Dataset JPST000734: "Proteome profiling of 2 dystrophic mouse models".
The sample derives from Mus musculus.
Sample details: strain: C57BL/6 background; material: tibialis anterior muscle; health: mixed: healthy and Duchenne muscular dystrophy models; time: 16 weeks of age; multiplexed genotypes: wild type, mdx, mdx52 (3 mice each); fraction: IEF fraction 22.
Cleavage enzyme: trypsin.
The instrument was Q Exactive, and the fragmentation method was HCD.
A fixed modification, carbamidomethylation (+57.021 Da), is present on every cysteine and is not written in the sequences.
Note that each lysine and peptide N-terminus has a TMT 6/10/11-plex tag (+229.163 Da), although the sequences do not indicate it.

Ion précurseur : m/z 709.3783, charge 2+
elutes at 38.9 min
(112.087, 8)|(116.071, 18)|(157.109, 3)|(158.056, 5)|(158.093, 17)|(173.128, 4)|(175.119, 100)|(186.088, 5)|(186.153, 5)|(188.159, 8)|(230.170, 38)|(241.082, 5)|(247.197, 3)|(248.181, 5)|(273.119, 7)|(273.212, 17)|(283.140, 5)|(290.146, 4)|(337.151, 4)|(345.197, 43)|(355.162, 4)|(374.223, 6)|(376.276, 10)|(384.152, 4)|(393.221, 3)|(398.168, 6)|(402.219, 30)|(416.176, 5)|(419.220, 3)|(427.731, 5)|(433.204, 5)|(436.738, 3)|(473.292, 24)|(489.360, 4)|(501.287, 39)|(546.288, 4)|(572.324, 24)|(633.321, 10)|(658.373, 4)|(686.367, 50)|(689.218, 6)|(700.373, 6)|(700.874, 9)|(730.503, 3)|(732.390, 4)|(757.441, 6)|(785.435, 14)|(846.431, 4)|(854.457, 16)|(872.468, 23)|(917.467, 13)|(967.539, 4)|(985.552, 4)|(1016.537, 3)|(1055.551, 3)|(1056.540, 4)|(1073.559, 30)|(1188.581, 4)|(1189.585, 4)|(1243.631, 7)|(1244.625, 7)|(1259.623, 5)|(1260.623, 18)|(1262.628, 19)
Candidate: DGVANVSIE(me)DR [90%]
Mods: methylation on E9; Elemental formula: C56[13C]4H101N16[15N]O22; Calculated mass: 1416.7412 Da; Precursor error: +0.6 ppm; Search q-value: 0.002; Organism: Mus musculus
Peak labels:
mz,ion
112.087,immonium R-NH3
157.109,y1-H2O
158.093,y1-NH3
175.119,y1
186.088,int AN
230.170,cleaved tag
273.119,y2-NH3
290.146,y2
345.197,b1
374.223,a2
402.219,b2
416.176,y3-NH3
433.204,y3
473.292,a3
501.287,b3
546.288,y4
572.324,b4
633.321,y5
658.373,a5
686.367,b5
700.373,prec-H2O 2+
700.874,prec-H2O 2+ isotope
732.390,y6
757.441,a6
785.435,b6
846.431,y7
854.457,b7-H2O
872.468,b7
917.467,y8
967.539,b8-H2O
985.552,b8
1016.537,y9
1055.551,y10-H2O
1056.540,y10-NH3
1073.559,y10
1243.631,b10
1244.625,b10 isotope